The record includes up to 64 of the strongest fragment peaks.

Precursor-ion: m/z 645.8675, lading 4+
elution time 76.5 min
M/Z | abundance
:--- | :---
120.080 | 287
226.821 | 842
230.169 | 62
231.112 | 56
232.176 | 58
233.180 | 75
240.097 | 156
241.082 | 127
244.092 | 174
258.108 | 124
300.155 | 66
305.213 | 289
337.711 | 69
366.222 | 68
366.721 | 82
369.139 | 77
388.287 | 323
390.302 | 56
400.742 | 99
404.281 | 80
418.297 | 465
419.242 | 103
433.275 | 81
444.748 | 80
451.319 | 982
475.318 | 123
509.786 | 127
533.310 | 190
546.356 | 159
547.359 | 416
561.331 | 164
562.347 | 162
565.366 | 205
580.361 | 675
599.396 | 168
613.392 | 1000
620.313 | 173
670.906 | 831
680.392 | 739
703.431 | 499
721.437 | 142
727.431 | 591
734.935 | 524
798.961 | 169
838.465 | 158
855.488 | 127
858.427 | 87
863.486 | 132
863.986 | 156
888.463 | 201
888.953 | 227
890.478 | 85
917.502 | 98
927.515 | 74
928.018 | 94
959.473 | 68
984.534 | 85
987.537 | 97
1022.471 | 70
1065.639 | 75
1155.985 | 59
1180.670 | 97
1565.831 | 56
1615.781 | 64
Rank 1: [TMTpro]-LFDLK[TMTpro]DQQEQFEK[TMTpro] 99%
Modifications: a TMTpro tag on the N-terminus, a TMTpro tag on K5 and a TMTpro tag on K13; Calculated monoisotopic mass: 2579.4417 Da; Precursor error: -0.3 ppm; Explained intensity: 62%; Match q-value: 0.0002; Protein match: Riboflavin biosynthesis protein (ribC, Q6MMW6); Position in protein: 71-83; Taxon: Bdellovibrio bacteriovorus; Neutral mass: 2579.441 Da; Residues whose order the peaks leave open: L4-K5
Fragment ions:
b5(2+) 613.392
y1 451.319
b6(2+) 670.906
b3 680.392
y2 580.361
y3 727.431
b7(2+) 734.935
b1 418.297
b2-18 547.359
tag ion 305.213
immonium F 120.080
b2 565.366
int DQ 244.092
b8(2+) 798.961
y2-18 562.347
y4-17 838.465
int QE-18 240.097
b9(2+) isotope 863.986
b9(2+) 863.486
y4 855.488
int QE 258.108
y4-18(2+) 419.242
b10(2+) isotope 928.018
y5 984.534
b10(2+) 927.515
a1 390.302

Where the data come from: The sample was prepared from Bdellovibrio bacteriovorus HD100. Sample conditions: strain: HD100 and K-12 MG1655; material: cell pellet; genotype: wild type; medium: Ca/HEPES buffer. Digestion protease: trypsin. Spectrometer: Orbitrap Fusion Lumos.